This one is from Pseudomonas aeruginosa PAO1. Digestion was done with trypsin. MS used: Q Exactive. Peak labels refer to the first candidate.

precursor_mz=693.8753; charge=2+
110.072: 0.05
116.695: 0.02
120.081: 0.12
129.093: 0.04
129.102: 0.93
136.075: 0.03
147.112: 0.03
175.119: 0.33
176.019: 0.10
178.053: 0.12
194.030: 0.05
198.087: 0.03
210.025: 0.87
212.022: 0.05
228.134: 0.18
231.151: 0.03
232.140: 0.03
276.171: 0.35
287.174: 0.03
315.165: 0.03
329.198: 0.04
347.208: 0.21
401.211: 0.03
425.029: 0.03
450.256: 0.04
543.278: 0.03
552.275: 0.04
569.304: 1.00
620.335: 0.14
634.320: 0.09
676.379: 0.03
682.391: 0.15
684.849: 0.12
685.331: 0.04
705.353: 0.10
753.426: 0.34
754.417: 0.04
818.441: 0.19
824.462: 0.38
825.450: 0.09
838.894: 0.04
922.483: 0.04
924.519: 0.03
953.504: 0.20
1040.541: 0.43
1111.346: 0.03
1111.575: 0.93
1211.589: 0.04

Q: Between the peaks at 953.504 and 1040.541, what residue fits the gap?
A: Gap 87.037: serine (S), residue mass 87.032.

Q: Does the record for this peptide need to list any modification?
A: Modifications to report: none.

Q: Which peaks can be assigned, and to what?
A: 175.119 -> y1; 401.211 -> y3; 569.304 -> y5; 682.391 -> y6; 753.426 -> y7; 824.462 -> y8; 953.504 -> y9; 1040.541 -> y10; 1111.575 -> y11; 620.335 -> y12²⁺; 276.171 -> b2; 347.208 -> b3; 634.320 -> b6; 705.353 -> b7; 818.441 -> b8; 552.275 -> y5-NH3; 329.198 -> b3-H2O; 287.174 -> internal KAS; 120.081 -> immonium F

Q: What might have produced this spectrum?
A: FKASEAAIPAPER
Conf.: confident

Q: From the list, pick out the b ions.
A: b2, b3, b6, b7 and b8.

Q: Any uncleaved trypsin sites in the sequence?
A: The chain stayed uncut after K2, which makes 1.

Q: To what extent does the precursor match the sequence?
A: Theoretical m/z 693.8724; mass error +4.1 ppm.